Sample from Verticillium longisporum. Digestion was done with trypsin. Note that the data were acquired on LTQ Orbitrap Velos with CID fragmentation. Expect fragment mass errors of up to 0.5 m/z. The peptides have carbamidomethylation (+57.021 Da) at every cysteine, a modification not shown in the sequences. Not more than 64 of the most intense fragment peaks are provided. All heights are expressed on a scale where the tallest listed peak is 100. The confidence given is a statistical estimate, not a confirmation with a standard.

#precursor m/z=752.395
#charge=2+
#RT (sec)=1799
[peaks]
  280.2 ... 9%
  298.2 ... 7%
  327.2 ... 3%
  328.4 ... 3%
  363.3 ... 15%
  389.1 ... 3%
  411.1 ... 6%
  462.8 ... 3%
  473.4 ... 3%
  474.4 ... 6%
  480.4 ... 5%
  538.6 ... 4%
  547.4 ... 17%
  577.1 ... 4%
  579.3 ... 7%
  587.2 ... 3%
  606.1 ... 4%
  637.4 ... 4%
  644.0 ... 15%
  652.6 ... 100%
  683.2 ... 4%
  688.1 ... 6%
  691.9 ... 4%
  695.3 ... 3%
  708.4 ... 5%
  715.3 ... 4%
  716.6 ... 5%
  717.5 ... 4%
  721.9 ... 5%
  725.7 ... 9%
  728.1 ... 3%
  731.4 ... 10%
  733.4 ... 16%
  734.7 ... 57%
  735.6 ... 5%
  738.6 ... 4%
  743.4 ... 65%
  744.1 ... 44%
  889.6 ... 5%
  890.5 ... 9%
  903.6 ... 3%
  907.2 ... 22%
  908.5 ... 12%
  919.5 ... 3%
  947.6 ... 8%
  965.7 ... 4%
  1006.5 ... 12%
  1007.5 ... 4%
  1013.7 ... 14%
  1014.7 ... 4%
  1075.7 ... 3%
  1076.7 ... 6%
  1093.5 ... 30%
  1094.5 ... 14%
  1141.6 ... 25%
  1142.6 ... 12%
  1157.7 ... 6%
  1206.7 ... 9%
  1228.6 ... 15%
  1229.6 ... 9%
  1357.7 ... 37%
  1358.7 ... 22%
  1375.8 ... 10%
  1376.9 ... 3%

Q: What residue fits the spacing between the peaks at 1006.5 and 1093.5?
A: Difference 87.0, in line with serine (S) (residue mass 87.0).

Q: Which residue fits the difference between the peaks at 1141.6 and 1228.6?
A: The separation is 87.0, consistent with serine (S) at residue mass 87.0.

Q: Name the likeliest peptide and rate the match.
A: [Formyl]-TAPISVRPYQSEK
How sure: good, 90%

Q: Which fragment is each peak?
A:
652.6	y11^2
743.4	parent-H2O^2
1357.7	b12
1093.5	y9
1141.6	b10
907.2	y7
1358.7	b12+i
547.4	y9^2
733.4	y6-H2O
363.3	y3
1228.6	b11
1013.7	b9
1094.5	y9+i
1142.6	b10+i
1006.5	y8
1229.6	b11+i
280.2	b3-H2O
890.5	y7-NH3
1206.7	y10
298.2	b3
579.3	b6-H2O
688.1	y12^2
474.4	y4-NH3
411.1	b4
1076.7	y9-NH3
889.6	y7-H2O
480.4	b5-H2O
1007.5	y8+i
1014.7	b9+i
637.4	y5-NH3
1075.7	y9-H2O